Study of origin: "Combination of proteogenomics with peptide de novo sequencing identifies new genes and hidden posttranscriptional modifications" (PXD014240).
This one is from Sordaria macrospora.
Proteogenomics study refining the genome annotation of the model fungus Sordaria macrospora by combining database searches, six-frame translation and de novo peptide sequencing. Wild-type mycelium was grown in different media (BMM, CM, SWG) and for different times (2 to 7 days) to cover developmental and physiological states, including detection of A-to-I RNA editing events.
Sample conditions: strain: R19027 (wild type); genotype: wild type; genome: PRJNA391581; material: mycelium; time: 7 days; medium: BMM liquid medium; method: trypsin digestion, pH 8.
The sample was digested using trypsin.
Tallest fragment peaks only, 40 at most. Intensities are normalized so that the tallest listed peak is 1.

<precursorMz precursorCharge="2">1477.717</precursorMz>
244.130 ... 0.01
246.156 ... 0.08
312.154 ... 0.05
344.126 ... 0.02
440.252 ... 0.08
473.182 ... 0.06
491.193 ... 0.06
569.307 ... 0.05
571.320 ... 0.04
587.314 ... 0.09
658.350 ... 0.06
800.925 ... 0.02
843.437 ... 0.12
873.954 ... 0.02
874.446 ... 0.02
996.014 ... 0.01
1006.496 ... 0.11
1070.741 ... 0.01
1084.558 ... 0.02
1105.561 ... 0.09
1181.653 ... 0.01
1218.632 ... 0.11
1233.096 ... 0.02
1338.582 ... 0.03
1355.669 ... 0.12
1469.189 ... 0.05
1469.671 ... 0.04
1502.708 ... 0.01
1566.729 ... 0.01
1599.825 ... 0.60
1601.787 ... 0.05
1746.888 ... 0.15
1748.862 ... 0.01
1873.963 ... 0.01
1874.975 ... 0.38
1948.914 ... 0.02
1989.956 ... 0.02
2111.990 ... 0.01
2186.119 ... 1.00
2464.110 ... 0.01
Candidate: C(pyrocam)VTFYDPVDKFPFHLVYGQSPVEAR
How sure: 70%
Not ruled out: none in contention
Precursor neutral mass: 2953.419 Da
Annotation:
m/z 244.130: int DK
m/z 246.156: y2
m/z 312.154: int DPV
m/z 344.126: b3
m/z 440.252: int PVDK
m/z 473.182: b4-H2O
m/z 491.193: b4
m/z 571.320: y5
m/z 587.314: int PVDKF
m/z 658.350: y6
m/z 843.437: y8
m/z 873.954: y15²⁺
m/z 1006.496: y9
m/z 1084.558: y19-H2O²⁺
m/z 1105.561: y10
m/z 1218.632: y11
m/z 1338.582: b11-NH3
m/z 1469.189: prec-NH3²⁺
m/z 1599.825: y14
m/z 1746.888: y15
m/z 1874.975: y16
m/z 1948.914: b16
m/z 2111.990: b17
m/z 2186.119: y19
m/z 2464.110: b21-NH3